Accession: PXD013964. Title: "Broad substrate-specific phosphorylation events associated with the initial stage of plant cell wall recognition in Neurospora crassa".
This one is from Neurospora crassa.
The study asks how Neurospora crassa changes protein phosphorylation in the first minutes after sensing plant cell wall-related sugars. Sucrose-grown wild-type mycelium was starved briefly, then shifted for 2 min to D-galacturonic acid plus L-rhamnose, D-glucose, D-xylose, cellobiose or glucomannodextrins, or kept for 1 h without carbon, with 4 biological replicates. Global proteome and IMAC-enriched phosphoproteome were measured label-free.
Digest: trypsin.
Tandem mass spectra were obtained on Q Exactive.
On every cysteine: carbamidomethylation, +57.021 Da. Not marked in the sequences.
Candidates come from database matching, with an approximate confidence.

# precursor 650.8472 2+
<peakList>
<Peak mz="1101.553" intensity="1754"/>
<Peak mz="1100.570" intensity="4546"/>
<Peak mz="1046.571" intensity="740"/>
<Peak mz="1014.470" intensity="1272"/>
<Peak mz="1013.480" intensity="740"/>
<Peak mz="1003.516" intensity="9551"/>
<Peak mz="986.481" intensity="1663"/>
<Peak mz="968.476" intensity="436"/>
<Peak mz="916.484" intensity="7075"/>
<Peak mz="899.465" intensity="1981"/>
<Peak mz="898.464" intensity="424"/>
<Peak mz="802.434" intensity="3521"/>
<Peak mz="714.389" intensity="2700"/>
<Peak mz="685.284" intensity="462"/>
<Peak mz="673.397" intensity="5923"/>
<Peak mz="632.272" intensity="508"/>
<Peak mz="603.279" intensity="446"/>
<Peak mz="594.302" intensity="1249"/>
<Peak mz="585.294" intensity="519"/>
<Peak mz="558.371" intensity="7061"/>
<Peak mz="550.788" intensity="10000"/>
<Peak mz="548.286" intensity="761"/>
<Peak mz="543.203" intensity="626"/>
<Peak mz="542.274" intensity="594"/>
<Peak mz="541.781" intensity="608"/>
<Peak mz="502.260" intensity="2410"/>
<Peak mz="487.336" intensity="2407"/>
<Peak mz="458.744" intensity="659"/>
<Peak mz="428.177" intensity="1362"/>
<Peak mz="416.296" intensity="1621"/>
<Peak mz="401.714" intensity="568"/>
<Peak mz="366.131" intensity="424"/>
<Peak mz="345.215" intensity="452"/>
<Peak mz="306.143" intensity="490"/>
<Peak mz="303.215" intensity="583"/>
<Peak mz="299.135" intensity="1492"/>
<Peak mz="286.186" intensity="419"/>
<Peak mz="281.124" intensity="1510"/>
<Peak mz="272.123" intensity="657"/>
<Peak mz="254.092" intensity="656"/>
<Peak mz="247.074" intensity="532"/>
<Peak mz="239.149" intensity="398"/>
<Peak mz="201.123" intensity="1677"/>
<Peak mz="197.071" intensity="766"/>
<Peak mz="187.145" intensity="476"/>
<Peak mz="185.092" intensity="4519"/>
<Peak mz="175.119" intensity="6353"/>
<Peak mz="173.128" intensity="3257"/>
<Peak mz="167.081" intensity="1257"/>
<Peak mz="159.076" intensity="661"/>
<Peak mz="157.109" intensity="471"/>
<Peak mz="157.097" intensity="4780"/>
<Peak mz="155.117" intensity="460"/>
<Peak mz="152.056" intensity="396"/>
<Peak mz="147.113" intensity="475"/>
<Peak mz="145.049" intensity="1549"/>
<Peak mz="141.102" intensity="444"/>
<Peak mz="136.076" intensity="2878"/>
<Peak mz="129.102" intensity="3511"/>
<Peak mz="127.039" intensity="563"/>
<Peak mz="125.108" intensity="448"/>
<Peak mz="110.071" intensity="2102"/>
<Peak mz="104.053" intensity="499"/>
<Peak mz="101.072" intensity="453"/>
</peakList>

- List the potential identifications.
  - LSPSNEDAAIKR 0.99

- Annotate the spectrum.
  int. SP-CO at 157.097; y1-H2O at 157.109; int. SP-H2O at 167.081; a2 at 173.128; y1 at 175.119; int. SP at 185.092; b2 at 201.123; int. SPS at 272.123; int. PSN-H2O at 281.124; y2-NH3 at 286.186; int. PSN at 299.135; y2 at 303.215; y3 at 416.296; int. PSNE at 428.177; y8²⁺ at 458.744; y4 at 487.336; y9²⁺ at 502.260; y10-H2O²⁺ at 541.781; y10-NH3²⁺ at 542.274; int. PSNED at 543.203; y10²⁺ at 550.788; y5 at 558.371; y11-H2O²⁺ at 585.294; y11²⁺ at 594.302; y6 at 673.397; y7 at 802.434; y8-H2O at 898.464; y8-NH3 at 899.465; y8 at 916.484; y9-NH3 at 986.481; y9 at 1003.516; y10 at 1100.570

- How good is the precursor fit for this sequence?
  Against the calculated m/z of 650.8464, the error is +1.2 ppm.